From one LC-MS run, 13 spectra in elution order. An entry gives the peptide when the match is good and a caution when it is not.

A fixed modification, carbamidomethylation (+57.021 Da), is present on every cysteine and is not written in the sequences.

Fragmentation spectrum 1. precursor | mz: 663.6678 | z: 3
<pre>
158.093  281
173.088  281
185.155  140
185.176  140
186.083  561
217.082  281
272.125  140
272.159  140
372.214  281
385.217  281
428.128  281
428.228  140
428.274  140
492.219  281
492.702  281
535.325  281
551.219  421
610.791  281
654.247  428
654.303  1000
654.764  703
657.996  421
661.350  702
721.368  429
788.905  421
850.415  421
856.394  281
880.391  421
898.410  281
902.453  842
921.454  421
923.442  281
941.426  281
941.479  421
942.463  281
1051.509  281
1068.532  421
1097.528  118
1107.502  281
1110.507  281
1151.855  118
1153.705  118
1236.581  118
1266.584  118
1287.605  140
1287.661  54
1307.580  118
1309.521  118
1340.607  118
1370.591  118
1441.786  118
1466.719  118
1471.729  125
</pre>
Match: NANIIRAEGEAESAETVSK
Confidence: good
Modifications: none
Measured neutral mass: 1987.982 Da
Fragment annotation: 158.093 is a2, 654.303 is y13++, 657.996 is p-NH3+++, 721.368 is y7, 788.905 is y15++, 850.415 is y8, 902.453 is y17++, 921.454 is y9, 1051.509 is b10-NH3, 1068.532 is b10, 1107.502 is y11, 1236.581 is y12, 1307.580 is y13

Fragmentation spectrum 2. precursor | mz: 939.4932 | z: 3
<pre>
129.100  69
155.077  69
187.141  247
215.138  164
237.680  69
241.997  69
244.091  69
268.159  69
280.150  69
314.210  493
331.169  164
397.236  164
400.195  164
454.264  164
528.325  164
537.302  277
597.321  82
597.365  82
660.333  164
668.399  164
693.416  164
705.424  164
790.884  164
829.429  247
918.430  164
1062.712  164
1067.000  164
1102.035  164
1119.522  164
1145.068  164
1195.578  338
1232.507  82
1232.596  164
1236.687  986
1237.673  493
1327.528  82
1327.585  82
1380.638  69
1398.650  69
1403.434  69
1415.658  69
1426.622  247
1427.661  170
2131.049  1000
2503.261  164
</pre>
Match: TIVLTSAPGAFTPTCTEQHVPGYLKK
Confidence: good
Modifications: only the fixed ones
Measured neutral mass: 2815.458 Da
Fragment annotation: 129.100 is y1-H2O, 187.141 is a2, 215.138 is b2, 314.210 is b3, 597.365 is b6-H2O, 668.399 is b7-H2O, 705.424 is y6, 829.429 is y14++, 1145.068 is y21++, 1195.578 is y22++, 2131.049 is y19, 2503.261 is y23

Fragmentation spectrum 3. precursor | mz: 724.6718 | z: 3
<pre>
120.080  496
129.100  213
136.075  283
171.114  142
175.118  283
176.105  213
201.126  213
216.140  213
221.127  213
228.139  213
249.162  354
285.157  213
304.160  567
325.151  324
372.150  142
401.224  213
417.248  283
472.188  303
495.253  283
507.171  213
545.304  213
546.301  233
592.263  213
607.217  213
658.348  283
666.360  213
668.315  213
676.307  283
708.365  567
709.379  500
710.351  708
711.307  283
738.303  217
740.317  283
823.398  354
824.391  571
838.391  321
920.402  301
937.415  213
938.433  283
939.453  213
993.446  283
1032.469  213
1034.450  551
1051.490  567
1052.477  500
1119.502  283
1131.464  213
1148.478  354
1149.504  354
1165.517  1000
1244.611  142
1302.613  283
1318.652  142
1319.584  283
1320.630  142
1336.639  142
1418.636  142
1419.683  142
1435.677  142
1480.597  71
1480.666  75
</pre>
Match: FTDCTIVGLNNNDYQIER
Confidence: firm
Modifications: only the fixed ones
Measured neutral mass: 2170.994 Da
Fragment annotation: 120.080 is immonium F, 136.075 is immonium Y, 175.118 is y1, 221.127 is a2, 285.157 is int GLN, 304.160 is y2, 417.248 is y3, 545.304 is y4, 607.217 is b5-H2O, 668.315 is y11++, 708.365 is y5, 738.303 is b6, 823.398 is y6, 920.402 is y7-NH3, 1034.450 is y8-NH3, 1051.490 is y8, 1148.478 is y9-NH3, 1165.517 is y9

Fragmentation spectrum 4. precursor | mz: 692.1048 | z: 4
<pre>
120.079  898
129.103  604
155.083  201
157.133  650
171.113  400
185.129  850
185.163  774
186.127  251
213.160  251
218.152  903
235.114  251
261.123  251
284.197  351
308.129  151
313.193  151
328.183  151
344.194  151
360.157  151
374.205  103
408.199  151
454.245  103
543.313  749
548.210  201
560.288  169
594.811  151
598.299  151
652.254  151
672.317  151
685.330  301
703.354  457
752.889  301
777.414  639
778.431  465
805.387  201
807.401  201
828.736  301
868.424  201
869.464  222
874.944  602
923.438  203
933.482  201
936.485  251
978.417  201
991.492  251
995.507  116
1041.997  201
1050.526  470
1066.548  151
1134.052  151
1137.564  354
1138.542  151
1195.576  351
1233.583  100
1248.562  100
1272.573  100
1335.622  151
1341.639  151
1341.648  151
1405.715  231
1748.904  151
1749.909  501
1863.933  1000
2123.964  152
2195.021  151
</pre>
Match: ALVAAATSGKPYFFFGSDSAPHPIDAK
Confidence: good
Modifications: none
Measured neutral mass: 2764.390 Da
Fragment annotation: 120.079 is immonium F, 129.103 is y1-H2O, 157.133 is a2, 185.129 is b2, 218.152 is y2, 284.197 is b3, 374.205 is int TSGK, 543.313 is y5, 560.288 is int PHPID, 777.414 is y7, 1050.526 is y10, 1137.564 is y11, 1341.639 is y13

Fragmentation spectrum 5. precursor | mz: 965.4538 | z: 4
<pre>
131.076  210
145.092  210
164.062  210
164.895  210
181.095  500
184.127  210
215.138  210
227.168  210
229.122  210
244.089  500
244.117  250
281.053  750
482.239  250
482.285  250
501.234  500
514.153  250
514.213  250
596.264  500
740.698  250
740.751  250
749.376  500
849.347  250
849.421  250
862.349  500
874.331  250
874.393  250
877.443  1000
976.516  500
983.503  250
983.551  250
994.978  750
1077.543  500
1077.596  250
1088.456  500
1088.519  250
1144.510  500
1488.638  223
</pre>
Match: AGLHFAVAAGNENQDACNTSPASAENAITVGASTISDAR
Confidence: tentative
Measured neutral mass: 3857.786 Da
Fragment annotation: 181.095 is y3++, 749.376 is y7, 877.443 is y9, 976.516 is y10, 1077.543 is y11

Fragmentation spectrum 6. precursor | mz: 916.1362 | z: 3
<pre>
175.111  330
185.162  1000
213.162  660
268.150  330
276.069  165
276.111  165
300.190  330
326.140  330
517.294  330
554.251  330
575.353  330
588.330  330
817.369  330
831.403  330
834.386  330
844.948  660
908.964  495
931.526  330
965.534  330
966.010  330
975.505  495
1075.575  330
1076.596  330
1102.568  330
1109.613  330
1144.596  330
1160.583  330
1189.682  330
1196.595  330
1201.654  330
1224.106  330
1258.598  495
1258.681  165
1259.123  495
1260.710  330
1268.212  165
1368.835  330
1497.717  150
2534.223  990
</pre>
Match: IVSEDCLLQVDQSAITGESLAVDKR
Confidence: good
Modifications: only the fixed ones
Measured neutral mass: 2745.387 Da
Fragment annotation: 185.162 is a2, 213.162 is b2, 300.190 is b3, 817.369 is b7, 844.948 is y16++, 908.964 is y17++, 965.534 is y18++, 1075.575 is y10, 1224.106 is y22++, 1258.598 is y23-H2O++, 1259.123 is y23-NH3++, 2534.223 is y23

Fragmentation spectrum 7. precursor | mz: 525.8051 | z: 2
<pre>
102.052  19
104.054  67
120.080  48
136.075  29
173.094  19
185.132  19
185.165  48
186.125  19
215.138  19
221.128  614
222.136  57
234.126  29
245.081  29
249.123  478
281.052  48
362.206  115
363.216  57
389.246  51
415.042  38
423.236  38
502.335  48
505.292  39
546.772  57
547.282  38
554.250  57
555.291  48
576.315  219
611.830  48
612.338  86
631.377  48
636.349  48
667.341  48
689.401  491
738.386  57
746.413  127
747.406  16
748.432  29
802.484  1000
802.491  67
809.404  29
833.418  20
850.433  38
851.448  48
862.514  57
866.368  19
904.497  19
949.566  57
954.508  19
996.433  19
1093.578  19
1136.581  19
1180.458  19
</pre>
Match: TFILAQVMK
Confidence: firm
Modifications: none
Measured neutral mass: 1049.596 Da
Fragment annotation: 104.054 is immonium M, 120.080 is immonium F, 221.128 is a2, 249.123 is b2, 362.206 is b3, 576.315 is y5, 689.401 is y6, 802.484 is y7, 904.497 is b8, 949.566 is y8

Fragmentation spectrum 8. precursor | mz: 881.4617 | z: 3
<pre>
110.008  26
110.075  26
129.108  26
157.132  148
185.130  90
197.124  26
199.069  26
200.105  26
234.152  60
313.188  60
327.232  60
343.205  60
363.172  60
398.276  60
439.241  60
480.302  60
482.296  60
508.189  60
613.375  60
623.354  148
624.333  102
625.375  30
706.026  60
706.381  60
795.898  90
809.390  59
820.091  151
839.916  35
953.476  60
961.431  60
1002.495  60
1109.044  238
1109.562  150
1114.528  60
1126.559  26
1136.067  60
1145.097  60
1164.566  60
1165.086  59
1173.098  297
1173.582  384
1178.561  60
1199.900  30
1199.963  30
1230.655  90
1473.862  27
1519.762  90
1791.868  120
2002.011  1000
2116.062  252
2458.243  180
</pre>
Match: AILGATNPLNSAPGTIRADFAIDMGR
Confidence: good
Modifications: none
Measured neutral mass: 2641.363 Da
Fragment annotation: 157.132 is a2, 185.130 is b2, 623.354 is b7-H2O, 624.333 is b7-NH3, 795.898 is y15++, 809.390 is y7, 820.091 is y24+++, 1109.044 is y21++, 1136.067 is y22-NH3++, 1164.566 is y23-NH3++, 1173.098 is y23++, 1519.762 is y14, 1791.868 is y17, 2002.011 is y19, 2116.062 is y20, 2458.243 is y24

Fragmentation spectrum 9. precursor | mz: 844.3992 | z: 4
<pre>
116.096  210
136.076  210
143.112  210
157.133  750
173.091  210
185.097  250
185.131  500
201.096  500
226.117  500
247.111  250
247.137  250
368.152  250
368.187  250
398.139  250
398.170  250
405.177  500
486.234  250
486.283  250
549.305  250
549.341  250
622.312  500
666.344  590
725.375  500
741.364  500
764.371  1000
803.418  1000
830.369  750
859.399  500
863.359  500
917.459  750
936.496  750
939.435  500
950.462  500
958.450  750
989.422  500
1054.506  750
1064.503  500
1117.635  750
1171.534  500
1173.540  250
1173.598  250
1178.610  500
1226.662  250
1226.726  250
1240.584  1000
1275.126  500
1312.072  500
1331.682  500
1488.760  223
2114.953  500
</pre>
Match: ALDWLHQLGPEAEQEFDDYTVNHSLYQR
Confidence: good
Modifications: none
Measured neutral mass: 3373.568 Da
Fragment annotation: 136.076 is immonium Y, 157.133 is a2, 185.131 is b2, 405.177 is int QEF, 486.234 is b4, 622.312 is b11-NH3++, 666.344 is b12++, 803.418 is y6, 859.399 is b15++, 917.459 is y7, 1171.534 is b20-NH3++, 1331.682 is b12, 2114.953 is y17

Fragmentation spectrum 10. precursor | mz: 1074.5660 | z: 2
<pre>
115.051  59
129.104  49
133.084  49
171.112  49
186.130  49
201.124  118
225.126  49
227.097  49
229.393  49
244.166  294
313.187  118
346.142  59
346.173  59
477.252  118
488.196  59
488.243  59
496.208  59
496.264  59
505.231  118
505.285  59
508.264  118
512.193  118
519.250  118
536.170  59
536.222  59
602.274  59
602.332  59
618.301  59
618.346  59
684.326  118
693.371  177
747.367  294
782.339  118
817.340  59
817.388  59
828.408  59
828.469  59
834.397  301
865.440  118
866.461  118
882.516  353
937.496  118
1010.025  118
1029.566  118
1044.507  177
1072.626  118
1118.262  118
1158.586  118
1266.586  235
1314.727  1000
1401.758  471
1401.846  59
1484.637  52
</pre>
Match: ISGFNVESPTSFPVESLIPK
Confidence: good
Modifications: none
Measured neutral mass: 2147.117 Da
Fragment annotation: 201.124 is b2, 244.166 is y2, 519.250 is b5, 747.367 is b7, 834.397 is b8, 882.516 is y8, 937.496 is y17-NH3++, 1266.586 is b12, 1314.727 is y12, 1401.758 is y13

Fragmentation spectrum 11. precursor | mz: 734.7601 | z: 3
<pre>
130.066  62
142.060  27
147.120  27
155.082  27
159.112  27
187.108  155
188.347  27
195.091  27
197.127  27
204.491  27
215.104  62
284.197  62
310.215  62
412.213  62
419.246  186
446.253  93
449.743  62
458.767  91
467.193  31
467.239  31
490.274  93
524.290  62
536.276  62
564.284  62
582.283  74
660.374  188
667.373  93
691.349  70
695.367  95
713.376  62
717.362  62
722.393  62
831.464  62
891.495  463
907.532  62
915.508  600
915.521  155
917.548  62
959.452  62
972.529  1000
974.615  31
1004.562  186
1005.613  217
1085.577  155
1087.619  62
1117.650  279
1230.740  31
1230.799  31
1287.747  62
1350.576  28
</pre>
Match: LPNSPSVPVILIGPGTGIAPFR
Confidence: good
Modifications: none
Measured neutral mass: 2201.258 Da
Fragment annotation: 159.112 is int SV-CO, 187.108 is int SV, 197.127 is int VP, 284.197 is int LIG, 412.213 is b4, 419.246 is y3, 449.743 is y9-NH3++, 490.274 is y4, 582.283 is int PNSPSV, 660.374 is y6, 667.373 is a7, 695.367 is b7, 891.495 is b9, 915.508 is y9, 972.529 is y10, 1004.562 is b10, 1117.650 is b11, 1230.740 is b12, 1287.747 is b13

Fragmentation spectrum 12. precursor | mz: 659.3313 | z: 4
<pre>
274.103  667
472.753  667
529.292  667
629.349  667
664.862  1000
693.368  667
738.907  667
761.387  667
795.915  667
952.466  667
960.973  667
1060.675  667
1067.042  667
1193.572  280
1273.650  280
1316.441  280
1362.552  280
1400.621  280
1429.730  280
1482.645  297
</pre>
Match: DASDIVLTDDNFASILNAIEEGRR
Confidence: good
Modifications: none
Measured neutral mass: 2633.296 Da
Fragment annotation: 274.103 is b3, 472.753 is y8++, 529.292 is y9++, 629.349 is y11++, 664.862 is y12++, 952.466 is y17-NH3++, 960.973 is y17++, 1067.042 is y19++

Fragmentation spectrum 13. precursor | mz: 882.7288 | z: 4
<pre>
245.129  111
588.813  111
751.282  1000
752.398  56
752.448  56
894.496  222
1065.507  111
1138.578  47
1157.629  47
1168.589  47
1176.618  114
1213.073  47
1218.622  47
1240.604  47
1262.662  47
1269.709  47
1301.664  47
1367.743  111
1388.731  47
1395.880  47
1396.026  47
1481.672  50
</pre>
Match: LPENLIANPDVVSTVEGADLLVFNIPHQFLPR
Confidence: tentative
Measured neutral mass: 3526.886 Da
Fragment annotation: 894.496 is y7, 1176.618 is b11, 1367.743 is y11

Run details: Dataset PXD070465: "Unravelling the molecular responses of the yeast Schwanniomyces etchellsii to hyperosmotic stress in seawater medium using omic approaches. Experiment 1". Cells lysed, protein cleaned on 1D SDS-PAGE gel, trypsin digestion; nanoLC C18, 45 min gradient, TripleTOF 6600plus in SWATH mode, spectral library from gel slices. Recorded for this sample: organism: Schwanniomyces etchellsii; strain: CECT 11406; material: yeast cells. Proteins were subjected to digestion with trypsin. Instrument of acquisition: TripleTOF 6600+.